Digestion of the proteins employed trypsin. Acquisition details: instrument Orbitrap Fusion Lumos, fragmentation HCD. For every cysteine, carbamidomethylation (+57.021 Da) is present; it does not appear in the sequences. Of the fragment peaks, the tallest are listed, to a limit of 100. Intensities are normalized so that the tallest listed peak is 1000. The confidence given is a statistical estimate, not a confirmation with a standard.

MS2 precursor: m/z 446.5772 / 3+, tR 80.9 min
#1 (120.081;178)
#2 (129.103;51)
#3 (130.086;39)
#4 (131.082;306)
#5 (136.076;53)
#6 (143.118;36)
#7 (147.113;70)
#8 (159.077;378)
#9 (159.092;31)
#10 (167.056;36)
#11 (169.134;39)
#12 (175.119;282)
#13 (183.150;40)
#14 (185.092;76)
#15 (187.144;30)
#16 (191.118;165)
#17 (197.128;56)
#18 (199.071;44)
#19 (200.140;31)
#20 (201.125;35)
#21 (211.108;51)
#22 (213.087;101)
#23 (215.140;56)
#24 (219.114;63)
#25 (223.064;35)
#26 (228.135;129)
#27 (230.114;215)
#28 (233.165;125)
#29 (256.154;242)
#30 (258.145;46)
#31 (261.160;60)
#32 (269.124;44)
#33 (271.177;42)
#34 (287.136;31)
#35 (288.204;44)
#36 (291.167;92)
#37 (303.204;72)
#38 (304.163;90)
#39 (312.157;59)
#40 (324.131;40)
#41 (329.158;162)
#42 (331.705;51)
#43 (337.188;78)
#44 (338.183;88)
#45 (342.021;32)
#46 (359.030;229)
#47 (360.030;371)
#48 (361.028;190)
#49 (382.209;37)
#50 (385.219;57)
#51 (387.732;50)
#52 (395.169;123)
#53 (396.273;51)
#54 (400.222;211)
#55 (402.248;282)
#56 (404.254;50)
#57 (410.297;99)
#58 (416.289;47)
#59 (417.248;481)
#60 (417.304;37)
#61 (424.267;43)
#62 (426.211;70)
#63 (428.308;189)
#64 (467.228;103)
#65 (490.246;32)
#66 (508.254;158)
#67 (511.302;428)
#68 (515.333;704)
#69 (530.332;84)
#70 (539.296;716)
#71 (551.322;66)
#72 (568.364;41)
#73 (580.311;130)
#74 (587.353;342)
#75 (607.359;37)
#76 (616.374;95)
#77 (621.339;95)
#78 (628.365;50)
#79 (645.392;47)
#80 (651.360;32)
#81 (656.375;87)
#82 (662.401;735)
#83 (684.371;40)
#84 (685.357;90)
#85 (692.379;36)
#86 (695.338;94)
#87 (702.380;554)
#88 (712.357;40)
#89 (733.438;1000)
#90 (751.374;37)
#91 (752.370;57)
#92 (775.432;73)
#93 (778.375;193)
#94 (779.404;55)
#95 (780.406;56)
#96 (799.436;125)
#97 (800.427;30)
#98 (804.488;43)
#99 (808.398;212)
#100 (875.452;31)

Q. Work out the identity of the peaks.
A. 175.119 (y1 +R); 304.163 (y2 +E); 417.248 (y3 +L); 530.332 (y4 +I); 587.353 (y5 +G); 702.380 (y6 +N(deam)); 799.436 (y7 +P); 400.222 (y7^2); 329.158 (b3 +DGR); 426.211 (b4 +P); 539.296 (b5 +L); 751.374 (b7 +PN(deam)); 808.398 (b8 +G); 287.136 (y2-NH3); 684.371 (y6-H2O); 685.357 (y6-NH3); 511.302 (a5); 780.406 (a8); 424.267 (internal-GRPL)

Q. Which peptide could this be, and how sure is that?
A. {"DGRPLPN(deam)GILER": 0.99}

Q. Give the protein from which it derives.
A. Basement membrane proteoglycan (unc-52, Q06561), residues 1451 to 1462.

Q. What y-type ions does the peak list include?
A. y1, y2, y3, y4, y5, y6 and y7.

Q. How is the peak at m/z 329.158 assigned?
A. That peak, m/z 329.158, is b3: the first 3 residues (DGR), charge 1+.